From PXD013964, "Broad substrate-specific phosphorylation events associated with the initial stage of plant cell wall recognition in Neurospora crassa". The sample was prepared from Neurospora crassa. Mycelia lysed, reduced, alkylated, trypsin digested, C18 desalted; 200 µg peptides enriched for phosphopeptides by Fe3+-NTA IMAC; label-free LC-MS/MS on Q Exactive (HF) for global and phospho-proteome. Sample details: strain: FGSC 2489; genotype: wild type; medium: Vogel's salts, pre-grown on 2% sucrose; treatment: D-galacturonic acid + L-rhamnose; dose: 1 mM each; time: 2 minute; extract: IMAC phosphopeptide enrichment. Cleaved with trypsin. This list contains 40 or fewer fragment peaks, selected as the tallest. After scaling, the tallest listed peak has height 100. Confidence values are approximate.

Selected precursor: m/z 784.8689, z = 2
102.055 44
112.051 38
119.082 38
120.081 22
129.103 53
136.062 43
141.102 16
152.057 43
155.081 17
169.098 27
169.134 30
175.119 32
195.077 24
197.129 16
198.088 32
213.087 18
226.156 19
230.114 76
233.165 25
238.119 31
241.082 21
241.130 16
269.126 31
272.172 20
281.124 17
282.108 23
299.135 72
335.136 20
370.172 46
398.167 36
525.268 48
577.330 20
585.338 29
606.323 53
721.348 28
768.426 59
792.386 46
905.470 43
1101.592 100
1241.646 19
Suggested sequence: TQS(ph)APVLADTTQTR (99%)
Modified residues: phosphorylation on S3
Calculated monoisotopic mass: 1567.7243 Da
Precursor error: -0.7 ppm
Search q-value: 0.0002
Measured neutral mass: 1567.723 Da
Assignments: y1 (175.119) | b2-17 (213.087) | b2 (230.114) | b3-98 (299.135) | b4-98 (370.172) | y5 (606.323) | y6 (721.348) | y7 (792.386) | y8 (905.470) | y10 (1101.592) | y12-98 (1241.646)